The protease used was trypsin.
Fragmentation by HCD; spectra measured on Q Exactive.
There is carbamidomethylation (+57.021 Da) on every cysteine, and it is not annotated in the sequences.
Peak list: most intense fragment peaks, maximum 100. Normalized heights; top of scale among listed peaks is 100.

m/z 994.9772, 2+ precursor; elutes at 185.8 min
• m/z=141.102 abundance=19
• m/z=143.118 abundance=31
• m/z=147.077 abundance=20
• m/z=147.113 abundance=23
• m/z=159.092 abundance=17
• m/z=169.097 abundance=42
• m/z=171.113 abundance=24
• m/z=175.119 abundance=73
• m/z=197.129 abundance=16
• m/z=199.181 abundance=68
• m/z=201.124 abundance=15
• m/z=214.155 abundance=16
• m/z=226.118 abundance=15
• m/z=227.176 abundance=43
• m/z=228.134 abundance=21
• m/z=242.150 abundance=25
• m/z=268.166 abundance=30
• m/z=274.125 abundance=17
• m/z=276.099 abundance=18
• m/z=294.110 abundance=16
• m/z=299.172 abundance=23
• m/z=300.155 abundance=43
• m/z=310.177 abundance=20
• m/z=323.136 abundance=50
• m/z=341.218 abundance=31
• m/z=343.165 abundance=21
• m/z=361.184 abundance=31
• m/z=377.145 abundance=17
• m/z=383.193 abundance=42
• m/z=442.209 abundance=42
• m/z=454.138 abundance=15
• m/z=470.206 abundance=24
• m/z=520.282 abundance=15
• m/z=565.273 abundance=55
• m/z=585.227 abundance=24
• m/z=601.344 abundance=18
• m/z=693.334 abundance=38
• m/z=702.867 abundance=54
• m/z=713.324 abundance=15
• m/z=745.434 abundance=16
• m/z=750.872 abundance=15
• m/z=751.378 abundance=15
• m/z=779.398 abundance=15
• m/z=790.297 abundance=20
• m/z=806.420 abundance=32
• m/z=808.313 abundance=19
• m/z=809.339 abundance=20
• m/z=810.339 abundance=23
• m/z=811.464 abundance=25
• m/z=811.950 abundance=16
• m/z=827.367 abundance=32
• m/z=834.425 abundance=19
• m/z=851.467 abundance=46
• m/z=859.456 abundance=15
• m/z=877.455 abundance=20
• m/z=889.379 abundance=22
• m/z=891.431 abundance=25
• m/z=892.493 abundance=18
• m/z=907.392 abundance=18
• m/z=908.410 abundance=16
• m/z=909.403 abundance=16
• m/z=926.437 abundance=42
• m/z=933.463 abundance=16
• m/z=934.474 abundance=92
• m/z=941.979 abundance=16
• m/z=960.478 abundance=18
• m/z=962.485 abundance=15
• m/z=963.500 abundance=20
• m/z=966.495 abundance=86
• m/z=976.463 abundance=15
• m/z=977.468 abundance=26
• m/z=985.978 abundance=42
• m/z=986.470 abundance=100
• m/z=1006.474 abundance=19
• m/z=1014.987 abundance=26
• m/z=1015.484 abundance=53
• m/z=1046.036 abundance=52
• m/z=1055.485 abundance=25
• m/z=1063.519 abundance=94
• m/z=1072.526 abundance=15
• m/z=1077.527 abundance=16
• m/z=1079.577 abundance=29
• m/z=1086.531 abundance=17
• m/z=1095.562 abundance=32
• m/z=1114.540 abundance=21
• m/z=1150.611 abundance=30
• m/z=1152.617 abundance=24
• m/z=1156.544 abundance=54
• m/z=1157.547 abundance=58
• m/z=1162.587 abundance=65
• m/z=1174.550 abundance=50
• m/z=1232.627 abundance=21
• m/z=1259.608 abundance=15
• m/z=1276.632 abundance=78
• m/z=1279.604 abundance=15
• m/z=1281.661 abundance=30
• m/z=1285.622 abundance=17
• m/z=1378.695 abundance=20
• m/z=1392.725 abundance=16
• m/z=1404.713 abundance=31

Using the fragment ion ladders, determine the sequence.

The 2+ precursor ion, m/z 994.9772, has neutral mass 1987.940 Da.

y ladder as read from the C-terminus, with water plus a proton (19.018) as the base:
y1 175.119: +156.101 = R
y ion 361.184: +186.065 = perhaps W, or A + D, or E + G (order unknown)
y ion 565.273: +204.089 = perhaps F + G (order unknown)
y ion 693.334: +128.061 = Q
y ion 806.420: +113.086 = L/I
y ion 877.455: +71.035 = A
y ion 934.474: +57.019 = G
y ion 1063.519: +129.045 = E
y ion 1162.587: +99.068 = V
y ion 1276.632: +114.045 = N
y ion 1404.713: +128.081 = K
What remains between the final y ion and the whole peptide (MH+)? 584.23 = unidentified residues

b series, reading in from the N-terminus, initial value a proton (1.007):
b ion 323.136: +322.129 = unidentified residues
b ion 470.206: +147.070 = F
b ion 585.227: +115.021 = D
b ion 713.324: +128.097 = K
b ion 827.367: +114.043 = N
b ion 926.437: +99.070 = V
b ion 1055.485: +129.048 = E

So far the sequence reads <gap 322.129>FDKNVEGALQ<gap 204.089><gap 186.065>R, with masses in place of the unread parts. I and L are not distinguished.

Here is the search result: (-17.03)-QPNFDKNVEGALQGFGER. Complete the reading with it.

- (-17.03)-QPN: calculated 322.128, observed 322.129
- GF: calculated 204.090, observed 204.089
- GE: calculated 186.064, observed 186.065
The peptide's calculated mass is 1987.939 Da.

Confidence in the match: firm, 99%
Interpreted peaks: 986.470 is parent-NH3²⁺ | 1063.519 is y10 | 934.474 is y9 | 1276.632 is y12 | 175.119 is y1 | 1162.587 is y11 | 565.273 is y5 | 702.867 is y13²⁺ | 323.136 is b3 | 985.978 is parent-H2O²⁺ | 442.209 is a4 | 926.437 is b8 | 693.334 is y6 | 827.367 is b7 | 806.420 is y7 | 1404.713 is y13 | 361.184 is y3 | 1055.485 is b9 | 242.150 is internal GAL | 585.227 is b5 | 470.206 is b4 | 299.172 is internal LQG | 810.339 is b7-NH3 | 877.455 is y8 | 377.145 is internal NFD | 909.403 is b8-NH3 | 751.378 is y14-H2O²⁺ | 1279.604 is b12-NH3 | 1259.608 is y12-NH3 | 713.324 is b6